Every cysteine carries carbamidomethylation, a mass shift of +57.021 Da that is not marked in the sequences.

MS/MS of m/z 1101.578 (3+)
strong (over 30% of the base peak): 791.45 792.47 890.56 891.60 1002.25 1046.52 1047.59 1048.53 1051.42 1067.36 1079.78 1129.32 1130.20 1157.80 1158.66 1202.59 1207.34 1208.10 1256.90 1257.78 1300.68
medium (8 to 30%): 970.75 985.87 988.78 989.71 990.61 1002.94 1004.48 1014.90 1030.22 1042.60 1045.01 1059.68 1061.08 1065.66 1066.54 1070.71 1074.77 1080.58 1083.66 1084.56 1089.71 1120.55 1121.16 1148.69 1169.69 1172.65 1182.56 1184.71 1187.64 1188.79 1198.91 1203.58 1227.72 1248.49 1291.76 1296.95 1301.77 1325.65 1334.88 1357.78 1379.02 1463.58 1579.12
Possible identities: {"VTEAVLSDDTRLPADLCIMGVGVVPATDFIK": 0.90}
Calculated monoisotopic mass: 3301.6938 Da; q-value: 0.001; Precursor neutral mass: 3301.712 Da
Labelled peaks:
791.45 → y7
890.56 → y8
989.71 → y9
1046.52 → y10
1202.59 → y12
1002.25 → y19(2+)
1187.64 → b11
1300.68 → b12
1051.42 → b19(2+)
1079.78 → b20(2+)
1129.32 → b21(2+)
1157.80 → b22(2+)
1207.34 → b23(2+)
1256.90 → b24(2+)
1579.12 → b30(2+)
1184.71 → y12-H2O
1070.71 → b20-H2O(2+)
1148.69 → b22-H2O(2+)
891.60 → y8 iso1
1047.59 → y10 iso1
1188.79 → b11 iso1
1203.58 → y12 iso1
1301.77 → b12 iso1

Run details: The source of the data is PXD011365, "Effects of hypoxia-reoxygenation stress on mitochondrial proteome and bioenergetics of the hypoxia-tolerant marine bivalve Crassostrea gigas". This sample is of Magallana gigas origin. The digesting enzyme was trypsin. The data were collected using CID fragmentation. The fragment scans are low resolution (about ±0.5 m/z).